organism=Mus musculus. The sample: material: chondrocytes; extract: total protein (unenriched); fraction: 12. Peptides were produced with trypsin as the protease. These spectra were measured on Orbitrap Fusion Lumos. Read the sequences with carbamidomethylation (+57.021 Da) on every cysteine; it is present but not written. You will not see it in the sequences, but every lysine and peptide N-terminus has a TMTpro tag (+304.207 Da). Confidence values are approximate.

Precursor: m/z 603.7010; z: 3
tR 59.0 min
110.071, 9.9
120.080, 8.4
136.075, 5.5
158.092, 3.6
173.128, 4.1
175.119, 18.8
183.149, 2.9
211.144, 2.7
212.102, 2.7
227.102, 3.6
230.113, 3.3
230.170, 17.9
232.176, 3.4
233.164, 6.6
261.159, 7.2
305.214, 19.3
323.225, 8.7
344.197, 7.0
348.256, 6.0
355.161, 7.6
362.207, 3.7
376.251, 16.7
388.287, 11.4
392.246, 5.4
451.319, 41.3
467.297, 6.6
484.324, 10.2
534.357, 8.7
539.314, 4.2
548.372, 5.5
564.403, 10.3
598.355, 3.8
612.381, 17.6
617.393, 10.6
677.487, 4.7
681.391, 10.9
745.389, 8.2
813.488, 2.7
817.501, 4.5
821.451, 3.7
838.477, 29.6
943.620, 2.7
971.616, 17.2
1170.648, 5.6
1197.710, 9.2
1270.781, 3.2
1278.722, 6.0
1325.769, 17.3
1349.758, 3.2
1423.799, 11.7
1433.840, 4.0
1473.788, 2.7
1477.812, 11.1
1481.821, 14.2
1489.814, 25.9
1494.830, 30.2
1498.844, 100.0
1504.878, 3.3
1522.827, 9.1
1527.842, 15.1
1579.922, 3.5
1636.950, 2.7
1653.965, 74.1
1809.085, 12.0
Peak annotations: y7 = 838.48; cleaved tag = 305.21; y1 = 175.12; y5 = 612.38; b6 = 1325.77; b3 = 971.62; b1 = 376.25; prec = 1809.09; y4 = 484.32; b5 = 1197.71; internal PEQ = 355.16; y4-17 = 467.30; a1 = 348.26; Y immonium = 136.08; b2 = 539.31; y9 = 1433.84; y7-17 = 821.45; y6-18^2+ = 362.21; y1-17 = 158.09; y8 = 1270.78; a3 = 943.62
Match: AYKPEQPLVR
Confidence: 99%
Modified residues: only the fixed ones | Chemical formula: C71[13C]14H139N17[15N]4O21 | Intensity explained: 29% | Backbone bonds with an ion: 6 of 9 | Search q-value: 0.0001 | Protein's organism: Mus musculus | Measured neutral mass: 1808.081 Da | Order taken from the database: P4-E5, P7-V9